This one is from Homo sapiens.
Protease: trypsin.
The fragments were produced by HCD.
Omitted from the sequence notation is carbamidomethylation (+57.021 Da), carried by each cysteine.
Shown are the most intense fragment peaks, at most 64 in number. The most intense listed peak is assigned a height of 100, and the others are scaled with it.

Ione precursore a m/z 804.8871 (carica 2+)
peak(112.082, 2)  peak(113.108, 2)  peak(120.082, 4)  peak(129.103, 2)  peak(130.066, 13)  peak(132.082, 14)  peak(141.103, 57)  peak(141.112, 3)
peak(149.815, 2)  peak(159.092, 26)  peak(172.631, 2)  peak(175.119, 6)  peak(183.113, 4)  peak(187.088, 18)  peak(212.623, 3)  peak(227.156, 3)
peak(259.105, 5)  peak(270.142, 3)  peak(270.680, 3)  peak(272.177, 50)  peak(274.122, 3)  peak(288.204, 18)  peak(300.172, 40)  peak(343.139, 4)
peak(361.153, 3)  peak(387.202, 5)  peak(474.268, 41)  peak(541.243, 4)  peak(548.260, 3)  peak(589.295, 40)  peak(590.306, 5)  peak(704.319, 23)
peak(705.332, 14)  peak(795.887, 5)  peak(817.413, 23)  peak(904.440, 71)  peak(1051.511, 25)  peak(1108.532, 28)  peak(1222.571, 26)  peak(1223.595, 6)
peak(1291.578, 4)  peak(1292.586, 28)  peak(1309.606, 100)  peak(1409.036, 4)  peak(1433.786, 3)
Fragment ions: 120.082 imm. F | 159.092 imm. W | 175.119 y1 | 259.105 SNG internal | 272.177 a2 | 288.204 y2 | 300.172 b2 | 387.202 b3 | 474.268 y4 | 541.243 b5-17 | 589.295 y5 | 704.319 y6 | 705.332 b6 | 795.887 precursor-18^2 | 817.413 y7 | 904.440 y8 | 1051.511 y9 | 1108.532 y10 | 1222.571 y11 | 1292.586 y12-17 | 1309.606 y12
Call: LWSNGFSLDDGELR (confidence 99%)
Modifications: none; Elemental formula: C71H105N19O24; Precursor mass error: +1.0 ppm; Intensity explained: 78%; Bond coverage: 11 of 13; Measured neutral mass: 1607.760 Da